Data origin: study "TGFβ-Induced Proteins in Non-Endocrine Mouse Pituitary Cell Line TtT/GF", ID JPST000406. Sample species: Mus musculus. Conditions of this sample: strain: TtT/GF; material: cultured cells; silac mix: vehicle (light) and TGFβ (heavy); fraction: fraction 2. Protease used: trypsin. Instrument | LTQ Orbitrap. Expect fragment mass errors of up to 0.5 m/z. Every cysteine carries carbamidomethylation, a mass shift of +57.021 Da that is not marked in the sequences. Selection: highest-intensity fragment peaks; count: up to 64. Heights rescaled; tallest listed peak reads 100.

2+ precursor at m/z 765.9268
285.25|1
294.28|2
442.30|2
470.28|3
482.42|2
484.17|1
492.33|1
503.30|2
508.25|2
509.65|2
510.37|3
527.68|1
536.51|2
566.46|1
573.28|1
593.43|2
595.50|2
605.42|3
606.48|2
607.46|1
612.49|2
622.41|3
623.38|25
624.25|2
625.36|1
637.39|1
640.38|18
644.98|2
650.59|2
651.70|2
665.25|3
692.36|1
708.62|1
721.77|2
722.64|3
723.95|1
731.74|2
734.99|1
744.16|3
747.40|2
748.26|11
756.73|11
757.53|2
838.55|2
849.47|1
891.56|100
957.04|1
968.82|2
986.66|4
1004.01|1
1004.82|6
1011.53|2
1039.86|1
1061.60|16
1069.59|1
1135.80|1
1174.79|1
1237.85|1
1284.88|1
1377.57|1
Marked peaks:
y7: 891.56
y9: 1061.60
y11 2+: 644.98
b4: 470.28
b6: 640.38
y8-H2O: 986.66
b5-NH3: 510.37
b6-H2O: 622.41
b6-NH3: 623.38
a6: 612.49
precursor-H2O 2+: 756.73
b6-NH3 isotope: 624.25
Candidate: LENLGIPEEELLR(+6) (near certain)
Mods: a heavy SILAC label on R13
Explained intensity: 67%
Cleavages seen: 3 of 12
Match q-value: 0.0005
Organism: Mus musculus
Order taken from the database: L1-E2, N3-L4, G5-I6, P7-R13